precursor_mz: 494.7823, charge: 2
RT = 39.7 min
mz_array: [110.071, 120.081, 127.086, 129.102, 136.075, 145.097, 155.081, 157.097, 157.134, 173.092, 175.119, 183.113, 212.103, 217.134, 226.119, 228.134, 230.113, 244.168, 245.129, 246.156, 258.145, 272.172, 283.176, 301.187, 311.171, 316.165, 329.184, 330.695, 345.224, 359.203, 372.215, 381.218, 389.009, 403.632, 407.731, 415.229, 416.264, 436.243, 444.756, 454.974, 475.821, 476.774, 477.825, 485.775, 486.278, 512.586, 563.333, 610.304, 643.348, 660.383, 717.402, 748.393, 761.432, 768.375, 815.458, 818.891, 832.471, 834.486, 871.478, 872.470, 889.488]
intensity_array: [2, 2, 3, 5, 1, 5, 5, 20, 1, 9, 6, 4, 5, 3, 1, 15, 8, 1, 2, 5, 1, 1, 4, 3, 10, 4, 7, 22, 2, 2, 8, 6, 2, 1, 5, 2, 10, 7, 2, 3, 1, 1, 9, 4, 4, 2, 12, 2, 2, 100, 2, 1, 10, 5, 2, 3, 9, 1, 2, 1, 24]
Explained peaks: 175.119 -> y1, 246.156 -> y2, 345.224 -> y3, 416.264 -> y4, 563.333 -> y5, 660.383 -> y6, 330.695 -> y6(2+), 761.432 -> y7, 381.218 -> y7(2+), 832.471 -> y8, 889.488 -> y9, 157.097 -> b2, 228.134 -> b3, 329.184 -> b4, 372.215 -> y7-H2O(2+), 407.731 -> y8-H2O(2+), 871.478 -> y9-H2O, 872.470 -> y9-NH3, 436.243 -> y9-H2O(2+), 311.171 -> b4-H2O, 129.102 -> a2, 301.187 -> a4, 485.775 -> precursor-H2O(2+), 145.097 -> internal AT-CO, 155.081 -> internal AT-H2O, 173.092 -> internal AT, 212.103 -> internal GAT-H2O, 217.134 -> internal PF-CO, 230.113 -> internal GAT, 245.129 -> internal PF, 316.165 -> internal PFA, 120.081 -> imm(F), 486.278 -> precursor-H2O(2+) 13C
Sequence: VGATPFAVAR - 99%
Precursor error: -0.1 ppm | Matched intensity: 84% | Source protein: Interferon-stimulated gene 20 kDa protein (ISG20, Q96AZ6)

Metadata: Species: Homo sapiens. Spectra were acquired by HCD fragmentation.